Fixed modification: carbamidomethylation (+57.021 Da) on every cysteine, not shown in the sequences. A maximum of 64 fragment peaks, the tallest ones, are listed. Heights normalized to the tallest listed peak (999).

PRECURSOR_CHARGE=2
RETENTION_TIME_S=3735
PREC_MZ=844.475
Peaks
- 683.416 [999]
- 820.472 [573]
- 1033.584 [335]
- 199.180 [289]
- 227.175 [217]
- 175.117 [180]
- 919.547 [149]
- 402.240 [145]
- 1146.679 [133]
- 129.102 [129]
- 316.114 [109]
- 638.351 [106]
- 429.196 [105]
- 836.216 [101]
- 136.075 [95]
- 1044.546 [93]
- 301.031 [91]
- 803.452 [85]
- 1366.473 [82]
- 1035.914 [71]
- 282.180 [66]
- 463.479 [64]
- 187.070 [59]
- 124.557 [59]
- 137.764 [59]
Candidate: LLADELNVHPAIVAGR, probability 99%
Modified residues: none
Elemental formula: C75H126N22O22
Calculated monoisotopic mass: 1686.9417 Da
Intensity explained: 81%
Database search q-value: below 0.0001
Protein: Putative transcription regulator with HTH domain (NITMOv2_4357, A0A0K2GIE3)
Residues: 368-383
Species: Nitrospira moscoviensis
Observed mass: 1686.935 Da
Fragment annotation: y1 at 175.117; int AD at 187.070; a2 at 199.180; b2 at 227.175; int PAI at 282.180; int ADE at 316.114; y4 at 402.240; int LADE at 429.196; y12(2+) at 638.351; y7 at 683.416; y8-NH3 at 803.452; y8 at 820.472; y9 at 919.547; y10 at 1033.584; y11 at 1146.679

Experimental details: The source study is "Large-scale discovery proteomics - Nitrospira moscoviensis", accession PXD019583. Source species: Nitrospira moscoviensis. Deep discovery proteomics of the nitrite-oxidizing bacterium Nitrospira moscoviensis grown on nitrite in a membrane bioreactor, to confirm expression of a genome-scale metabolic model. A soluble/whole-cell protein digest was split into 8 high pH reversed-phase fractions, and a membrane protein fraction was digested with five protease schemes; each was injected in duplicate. Conditions of this sample: run type: fraction series; strain: M-1; genome: NZ_CP011801.1; material: cells; medium: NOB mineral salts medium with nitrite; setting: membrane bioreactor, steady state; extract: soluble protein fraction, high pH reversed-phase fractionated; fraction: high pH fraction 6. Proteolysis: trypsin. The instrument used was Q Exactive.